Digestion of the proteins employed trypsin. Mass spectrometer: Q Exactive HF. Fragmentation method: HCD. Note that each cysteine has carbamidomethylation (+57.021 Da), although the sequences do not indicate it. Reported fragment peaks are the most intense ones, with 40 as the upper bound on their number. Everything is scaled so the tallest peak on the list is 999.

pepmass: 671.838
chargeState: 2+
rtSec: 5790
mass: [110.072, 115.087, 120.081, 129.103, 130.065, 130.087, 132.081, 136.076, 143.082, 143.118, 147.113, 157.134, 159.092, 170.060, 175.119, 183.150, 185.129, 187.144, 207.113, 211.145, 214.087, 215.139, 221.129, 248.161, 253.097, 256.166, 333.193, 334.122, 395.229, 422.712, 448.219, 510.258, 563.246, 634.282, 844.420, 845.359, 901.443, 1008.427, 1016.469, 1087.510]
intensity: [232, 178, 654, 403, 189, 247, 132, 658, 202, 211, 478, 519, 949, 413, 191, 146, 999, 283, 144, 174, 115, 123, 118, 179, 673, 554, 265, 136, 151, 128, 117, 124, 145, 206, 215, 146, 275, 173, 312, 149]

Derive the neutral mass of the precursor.
Taking the proton mass 1.00728 off the m/z and then multiplying by 2 gives 1341.661 Da.

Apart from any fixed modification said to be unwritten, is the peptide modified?
Affirmative: deamidation on N5.

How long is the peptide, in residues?
13 residues long.

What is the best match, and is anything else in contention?
LAAAN[Deamidated]GPLADDWK
Estimated probability: 0.99
Other contenders: n/a

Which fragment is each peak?
147.113 is y1; 333.193 is y2; 448.219 is y3; 563.246 is y4; 634.282 is y5; 844.420 is y7; 422.712 is y7++; 901.443 is y8; 1016.469 is y9; 1087.510 is y10; 185.129 is b2; 256.166 is b3; 129.103 is y1-H2O; 130.087 is y1-NH3; 157.134 is a2; 115.087 is internal-AA-CO; 143.082 is internal-AA; 183.150 is internal-PL-CO; 211.145 is internal-PL; 159.092 is imm W

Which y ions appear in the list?
y1, y2, y3, y4, y5, y7, y8, y9 and y10.

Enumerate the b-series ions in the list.
b2 and b3.

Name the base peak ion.
That peak, m/z 185.129, is b2: the first 2 residues (LA), charge 1+.